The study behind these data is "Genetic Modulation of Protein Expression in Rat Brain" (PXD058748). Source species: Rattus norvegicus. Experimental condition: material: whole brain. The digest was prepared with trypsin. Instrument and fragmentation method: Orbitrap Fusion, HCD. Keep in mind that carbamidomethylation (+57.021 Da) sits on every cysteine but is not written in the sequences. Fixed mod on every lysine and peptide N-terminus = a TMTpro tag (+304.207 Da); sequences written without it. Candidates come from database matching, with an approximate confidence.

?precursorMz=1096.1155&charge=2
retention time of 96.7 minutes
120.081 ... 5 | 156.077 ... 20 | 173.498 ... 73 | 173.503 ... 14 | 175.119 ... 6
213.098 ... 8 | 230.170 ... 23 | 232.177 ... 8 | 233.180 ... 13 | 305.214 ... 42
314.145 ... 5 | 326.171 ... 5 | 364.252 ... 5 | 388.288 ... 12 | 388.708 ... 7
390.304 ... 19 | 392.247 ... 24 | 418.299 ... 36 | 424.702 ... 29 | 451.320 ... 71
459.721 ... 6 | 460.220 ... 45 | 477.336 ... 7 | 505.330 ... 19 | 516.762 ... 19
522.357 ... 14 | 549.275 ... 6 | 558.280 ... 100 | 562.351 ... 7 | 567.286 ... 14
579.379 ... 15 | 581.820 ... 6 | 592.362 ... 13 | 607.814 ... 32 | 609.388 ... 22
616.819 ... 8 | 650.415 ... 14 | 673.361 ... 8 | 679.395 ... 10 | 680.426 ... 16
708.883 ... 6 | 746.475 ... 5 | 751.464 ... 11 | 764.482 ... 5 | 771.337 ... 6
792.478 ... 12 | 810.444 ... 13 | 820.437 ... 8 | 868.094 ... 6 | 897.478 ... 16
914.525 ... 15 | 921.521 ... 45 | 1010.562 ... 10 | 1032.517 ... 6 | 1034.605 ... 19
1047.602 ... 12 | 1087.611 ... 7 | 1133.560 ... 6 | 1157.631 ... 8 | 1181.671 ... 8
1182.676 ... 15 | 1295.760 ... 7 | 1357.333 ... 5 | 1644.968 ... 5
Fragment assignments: 451.320 y1, 579.379 y2, 650.415 y3, 810.444 y4, 897.478 y5, 1010.562 y6, 1157.631 y7, 392.247 b1, 505.330 b2, 592.362 b3, 679.395 b4, 792.478 b5, 921.521 b6, 1034.605 b7, 1181.671 b8, 562.351 y2-NH3, 364.252 a1, 477.336 a2, 764.482 a5, 1087.611 precursor-NH3++, 120.081 imm. F, 305.214 whole tag
Best hit: SLSSLELFLSCAQK (prob. 99%)
PTMs: only the fixed ones; Explained intensity: 35%; From protein: Coiled-coil domain-containing protein 91 (Ccdc91, Q6AY97); Location: 415-428; Residues the ladder does not order: none